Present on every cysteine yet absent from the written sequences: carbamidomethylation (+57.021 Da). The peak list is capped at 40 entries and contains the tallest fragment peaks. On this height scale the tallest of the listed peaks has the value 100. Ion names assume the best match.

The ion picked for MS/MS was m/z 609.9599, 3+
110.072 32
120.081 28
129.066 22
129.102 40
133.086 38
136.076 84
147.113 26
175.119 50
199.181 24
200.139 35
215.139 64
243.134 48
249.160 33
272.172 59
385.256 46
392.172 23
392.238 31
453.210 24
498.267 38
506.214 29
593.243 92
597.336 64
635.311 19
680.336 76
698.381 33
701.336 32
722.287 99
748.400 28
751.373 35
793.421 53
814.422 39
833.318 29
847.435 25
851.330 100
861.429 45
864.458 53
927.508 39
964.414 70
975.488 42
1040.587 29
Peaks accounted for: y1+ +R (175.119), y3+ +CG (392.172), y4+ +N (506.214), y5+ +S (593.243), y6+ +E (722.287), y7+ +E (851.330), y8+ +L (964.414), b4+ (453.210), b6+ +LN (680.336), b7+ +L (793.421), b8+ +A (864.458), y7-H2O+ (833.318), b8-NH3+ (847.435), int LE-CO (215.139), int LE (243.134), imm(H) (110.072)
Candidate sequences:
  LSHDLNLALEESNCGR: 0.99
Modifications: only the fixed ones
Matched intensity: 49%

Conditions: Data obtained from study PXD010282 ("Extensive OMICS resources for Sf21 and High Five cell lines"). Species in the dataset: Spodoptera frugiperda and Trichoplusia ni. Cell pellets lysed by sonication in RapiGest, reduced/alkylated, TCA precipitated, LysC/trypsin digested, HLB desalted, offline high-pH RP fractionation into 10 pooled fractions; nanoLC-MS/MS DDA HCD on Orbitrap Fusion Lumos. Peptides were generated by digestion with trypsin. Peaks come from MaxQuant's processed lists, in which most multiply charged fragments are given as 1+.